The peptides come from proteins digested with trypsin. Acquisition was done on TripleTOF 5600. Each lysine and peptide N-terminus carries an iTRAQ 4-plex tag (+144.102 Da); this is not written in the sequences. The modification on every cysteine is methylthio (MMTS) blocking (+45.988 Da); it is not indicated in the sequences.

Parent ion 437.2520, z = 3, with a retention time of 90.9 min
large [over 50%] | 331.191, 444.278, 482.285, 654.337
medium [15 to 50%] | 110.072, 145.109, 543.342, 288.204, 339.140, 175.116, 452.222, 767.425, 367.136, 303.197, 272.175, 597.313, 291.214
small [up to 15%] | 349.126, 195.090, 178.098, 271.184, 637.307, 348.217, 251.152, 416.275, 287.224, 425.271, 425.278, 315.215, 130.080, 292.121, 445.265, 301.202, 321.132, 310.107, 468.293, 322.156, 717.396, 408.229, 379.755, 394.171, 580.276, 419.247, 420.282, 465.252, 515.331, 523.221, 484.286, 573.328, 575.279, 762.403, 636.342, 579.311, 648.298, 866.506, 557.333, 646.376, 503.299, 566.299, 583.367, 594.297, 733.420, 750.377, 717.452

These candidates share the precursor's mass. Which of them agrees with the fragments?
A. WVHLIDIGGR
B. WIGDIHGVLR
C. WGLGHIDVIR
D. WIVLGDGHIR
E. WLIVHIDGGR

Which one? D, WIVLGDGHIR. The matched b and y ions number 2 for A, 4 for B, 3 for C, 9 for D and 4 for E.

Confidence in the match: 0.99
Matched peaks: 331.19 b_1+ | 444.28 b_2+ | 482.29 y_4+ | 654.34 y_6+ | 110.07 immonium H | 145.11 intact tag | 543.34 b_3+ | 288.20 y_2+ | 175.12 y_1+ | 767.43 y_7+ | 367.14 int GDGH | 303.20 a_1+ | 597.31 y_5+ | 195.09 int GH | 637.31 y_6-NH3+ | 251.15 int HI | 416.28 a_2+ | 425.27 y_3+ | 408.23 y_3-NH3+ | 580.28 y_5-NH3+ | 465.25 y_4-NH3+ | 579.31 y_5-H2O+ | 866.51 y_8+ | 750.38 y_7-NH3+